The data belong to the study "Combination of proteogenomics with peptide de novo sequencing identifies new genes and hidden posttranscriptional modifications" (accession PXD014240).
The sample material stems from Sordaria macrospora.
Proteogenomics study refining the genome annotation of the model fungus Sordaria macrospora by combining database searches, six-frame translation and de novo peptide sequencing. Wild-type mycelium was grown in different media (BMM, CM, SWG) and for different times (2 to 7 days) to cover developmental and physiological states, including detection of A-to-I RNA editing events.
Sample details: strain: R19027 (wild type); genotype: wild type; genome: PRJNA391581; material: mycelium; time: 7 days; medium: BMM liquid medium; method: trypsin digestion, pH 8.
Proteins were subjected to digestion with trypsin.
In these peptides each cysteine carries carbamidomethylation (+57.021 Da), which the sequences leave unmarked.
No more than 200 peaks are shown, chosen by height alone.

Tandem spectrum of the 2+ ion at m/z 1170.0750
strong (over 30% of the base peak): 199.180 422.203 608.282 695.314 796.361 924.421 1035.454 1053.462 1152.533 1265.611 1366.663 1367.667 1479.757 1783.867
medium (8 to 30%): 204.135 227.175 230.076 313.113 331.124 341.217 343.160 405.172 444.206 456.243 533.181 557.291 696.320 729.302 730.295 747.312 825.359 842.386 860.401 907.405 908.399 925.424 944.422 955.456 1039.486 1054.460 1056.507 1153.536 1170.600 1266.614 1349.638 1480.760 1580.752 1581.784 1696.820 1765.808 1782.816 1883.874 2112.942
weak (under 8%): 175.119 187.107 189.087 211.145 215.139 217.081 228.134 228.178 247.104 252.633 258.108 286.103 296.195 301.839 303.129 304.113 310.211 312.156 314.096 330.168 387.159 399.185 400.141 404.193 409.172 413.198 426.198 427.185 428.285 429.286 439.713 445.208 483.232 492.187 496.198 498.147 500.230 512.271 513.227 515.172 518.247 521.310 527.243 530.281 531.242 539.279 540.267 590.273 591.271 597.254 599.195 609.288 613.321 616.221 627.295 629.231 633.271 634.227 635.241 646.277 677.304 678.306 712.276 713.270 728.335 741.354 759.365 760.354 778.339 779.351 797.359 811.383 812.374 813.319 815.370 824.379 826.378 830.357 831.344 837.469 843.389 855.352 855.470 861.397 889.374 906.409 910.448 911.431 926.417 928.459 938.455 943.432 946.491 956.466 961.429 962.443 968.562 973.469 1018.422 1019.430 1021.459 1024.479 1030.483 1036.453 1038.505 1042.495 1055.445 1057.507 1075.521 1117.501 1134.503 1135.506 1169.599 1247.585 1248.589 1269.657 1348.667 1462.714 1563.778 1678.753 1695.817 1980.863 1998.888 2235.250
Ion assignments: 204.135 = y2 +GK, 422.203 = y3 +W(diox), 608.282 = y4 +W, 695.314 = y5 +S, 796.361 = y6 +T, 924.421 = y7 +Q, 1053.462 = y8 +E, 1152.533 = y9 +V, 1265.611 = y10 +L, 1366.663 = y11 +T, 1479.757 = y12 +L, 1695.817 = y14 +DT, 1883.874 = y16 +TS, 2112.942 = y18 +ND, 227.175 = b2 +LI, 341.217 = b3 +N, 456.243 = b4 +D, 557.291 = b5 +T, 860.401 = b8 +SDT, 973.469 = b9 +L, 187.107 = y2-NH3, 404.193 = y3-H2O, 405.172 = y3-NH3, 590.273 = y4-H2O, 677.304 = y5-H2O, 778.339 = y6-H2O, 906.409 = y7-H2O, 907.405 = y7-NH3, 1035.454 = y8-H2O, 1134.503 = y9-H2O, 1247.585 = y10-H2O, 1348.667 = y11-H2O, 1349.638 = y11-NH3, 1462.714 = y12-NH3, 1563.778 = y13-NH3, 1765.808 = y15-NH3, 539.279 = b5-H2O, 540.267 = b5-NH3, 627.295 = b6-NH3, 842.386 = b8-H2O, 955.456 = b9-H2O, 1056.507 = b10-H2O, 1269.657 = b12-NH3, 199.180 = a2, 189.087 = internal TS, 215.139 = internal TL, 217.081 = internal DT, 228.134 = internal IN, 230.076 = internal ND, 258.108 = internal EQ, 286.103 = internal DTS-H2O, 304.113 = internal DTS, 312.156 = internal DTL-H2O, 313.113 = internal NDT-H2O, 330.168 = internal DTL, 331.124 = internal NDT, 343.160 = internal IND, 444.206 = internal INDT, 492.187 = internal SWW(diox), 228.178 = b2 isotope, 445.208 = internal INDT isotope, 591.271 = y4-H2O isotope, 609.288 = y4 isotope, 678.306 = y5-H2O isotope, 696.320 = y5 isotope, 797.359 = y6 isotope, 843.389 = b8-H2O isotope, 861.397 = b8 isotope, 925.424 = y7 isotope, 956.466 = b9-H2O isotope, 1036.453 = y8-H2O isotope, 1054.460 = y8 isotope, 1057.507 = b10-H2O isotope, 1135.506 = y9-H2O isotope, 1153.536 = y9 isotope, 1248.589 = y10-H2O isotope, 1266.614 = y10 isotope, 1367.667 = y11 isotope, 1480.760 = y12 isotope
ID: LINDTSDTLTLVEQTSWW(diox)GK [probable]
Mods: dioxidation on W18; Formula: C103H159N25O37; Calculated monoisotopic mass: 2338.1329 Da; Matched intensity: 72%; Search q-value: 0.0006; Observed mass: 2338.135 Da; Order taken from the database: D7-T8, G19-K20